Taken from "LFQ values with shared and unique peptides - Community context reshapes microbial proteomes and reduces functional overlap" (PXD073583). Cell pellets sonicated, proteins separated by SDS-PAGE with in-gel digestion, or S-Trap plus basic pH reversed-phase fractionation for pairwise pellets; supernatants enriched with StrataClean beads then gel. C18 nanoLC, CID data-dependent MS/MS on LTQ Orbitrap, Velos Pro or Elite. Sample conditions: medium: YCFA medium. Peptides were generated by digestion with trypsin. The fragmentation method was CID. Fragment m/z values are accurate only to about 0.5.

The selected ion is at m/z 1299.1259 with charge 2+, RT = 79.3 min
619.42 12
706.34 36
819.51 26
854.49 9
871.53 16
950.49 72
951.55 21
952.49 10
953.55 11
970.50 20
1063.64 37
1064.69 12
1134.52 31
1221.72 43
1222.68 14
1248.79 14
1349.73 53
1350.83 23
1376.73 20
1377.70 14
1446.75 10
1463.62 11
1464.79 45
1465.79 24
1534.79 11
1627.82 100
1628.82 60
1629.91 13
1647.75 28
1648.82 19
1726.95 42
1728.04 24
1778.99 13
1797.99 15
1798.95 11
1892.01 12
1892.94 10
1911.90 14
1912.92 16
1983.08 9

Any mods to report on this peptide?
No modifications to list.

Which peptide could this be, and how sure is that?
- AEISDVANAVYDGASAIMLSGESAAGK, near certain, 99%

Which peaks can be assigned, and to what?
  619.42 y7
  706.34 y8
  819.51 y9
  854.49 b9-NH3
  871.53 b9
  950.49 y10
  951.55 y10 isotope
  953.55 b10-NH3
  970.50 b10
  1063.64 y11
  1064.69 y11 isotope
  1134.52 y12
  1221.72 y13
  1222.68 y13 isotope
  1248.79 b12
  1349.73 y15
  1350.83 y15 isotope
  1376.73 b14
  1377.70 b14 isotope
  1446.75 b15-NH3 or y16-H2O
  1463.62 b15
  1464.79 y16
  1465.79 y16 isotope
  1534.79 b16
  1627.82 y17
  1628.82 y17 isotope
  1647.75 b17
  1648.82 b17 isotope
  1726.95 y18
  1728.04 y18 isotope
  1778.99 b18
  1797.99 y19
  1798.95 y19 isotope
  1892.01 b19
  1892.94 b19 isotope
  1911.90 y20
  1912.92 y20 isotope
  1983.08 y21